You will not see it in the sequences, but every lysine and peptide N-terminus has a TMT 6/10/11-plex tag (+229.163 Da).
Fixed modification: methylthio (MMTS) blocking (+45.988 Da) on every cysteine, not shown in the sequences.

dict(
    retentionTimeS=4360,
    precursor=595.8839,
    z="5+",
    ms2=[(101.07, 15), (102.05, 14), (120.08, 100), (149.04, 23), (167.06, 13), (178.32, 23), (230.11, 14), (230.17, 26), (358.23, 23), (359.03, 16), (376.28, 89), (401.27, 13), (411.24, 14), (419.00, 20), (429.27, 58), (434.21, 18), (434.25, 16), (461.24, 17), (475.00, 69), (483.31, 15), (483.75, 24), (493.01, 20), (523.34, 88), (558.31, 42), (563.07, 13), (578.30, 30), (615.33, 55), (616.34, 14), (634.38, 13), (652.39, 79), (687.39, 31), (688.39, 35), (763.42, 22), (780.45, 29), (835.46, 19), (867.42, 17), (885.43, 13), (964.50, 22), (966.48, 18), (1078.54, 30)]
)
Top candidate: AGAEGSS(+79.97)NVFSM(+15.99)FDQTQIQEFK (prob. 0.45); alternatively AGAEGS(+79.97)SNVFSM(+15.99)FDQTQIQEFK (prob. 0.35)
Source protein: Myosin regulatory light chain 11 (Myl11, P97457)
Protein's organism: Mus musculus
Observed mass: 2974.383 Da
Peak identities under the best match:
120.08: Imm-F
376.28: y1
523.34: y2
652.39: y3
429.27: b3
615.33: b5
558.31: b4
780.45: y4
230.17: cleaved tag
358.23: b2
763.42: y4-NH3
101.07: Imm-Q
230.11: internal QT
102.05: Imm-E
885.43: b8-H3PO4
401.27: a3
634.38: y3-H2O

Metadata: The sample originates from Mus musculus. The sample: strain: C57BL/6J; material: quadriceps muscle; extract: TiO2 phosphopeptide enrichment (acetyl-lysine flow-through); sex: male; mixed groups: young, aged, aged + Corylin, pooled reference. The protease here was trypsin. Spectra were acquired on Orbitrap Fusion Lumos.